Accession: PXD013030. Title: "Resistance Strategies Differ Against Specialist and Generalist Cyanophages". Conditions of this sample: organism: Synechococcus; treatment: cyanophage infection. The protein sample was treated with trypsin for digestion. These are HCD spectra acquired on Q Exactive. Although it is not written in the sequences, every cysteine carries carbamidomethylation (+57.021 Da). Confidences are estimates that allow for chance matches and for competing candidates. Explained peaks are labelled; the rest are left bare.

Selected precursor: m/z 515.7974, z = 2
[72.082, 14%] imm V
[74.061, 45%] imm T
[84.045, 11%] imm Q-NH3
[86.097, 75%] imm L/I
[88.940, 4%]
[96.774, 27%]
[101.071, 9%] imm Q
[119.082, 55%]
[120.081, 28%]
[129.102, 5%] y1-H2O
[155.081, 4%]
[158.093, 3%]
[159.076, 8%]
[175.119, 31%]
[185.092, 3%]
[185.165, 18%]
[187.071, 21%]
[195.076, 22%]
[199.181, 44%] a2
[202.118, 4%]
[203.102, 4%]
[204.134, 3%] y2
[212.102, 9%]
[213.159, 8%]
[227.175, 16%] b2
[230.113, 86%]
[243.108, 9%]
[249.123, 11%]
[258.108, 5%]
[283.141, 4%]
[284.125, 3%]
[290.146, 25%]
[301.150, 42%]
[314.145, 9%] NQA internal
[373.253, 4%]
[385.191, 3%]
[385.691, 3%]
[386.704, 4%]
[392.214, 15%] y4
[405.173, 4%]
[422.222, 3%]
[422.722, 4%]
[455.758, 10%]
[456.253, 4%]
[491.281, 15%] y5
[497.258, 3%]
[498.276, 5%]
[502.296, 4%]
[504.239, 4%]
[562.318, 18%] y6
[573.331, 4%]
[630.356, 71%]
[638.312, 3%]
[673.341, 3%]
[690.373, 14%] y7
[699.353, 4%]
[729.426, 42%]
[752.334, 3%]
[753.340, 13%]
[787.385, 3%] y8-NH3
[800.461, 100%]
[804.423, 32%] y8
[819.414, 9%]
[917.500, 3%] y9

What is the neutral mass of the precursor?
Evaluating 2 × (m/z − 1.00728) gives 1029.580 Da.

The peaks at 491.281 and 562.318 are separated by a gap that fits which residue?
Here the gap is 71.037, a match for alanine (A) with its residue mass of 71.037.

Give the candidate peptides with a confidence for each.
* LLNQAVSTGK, 0.99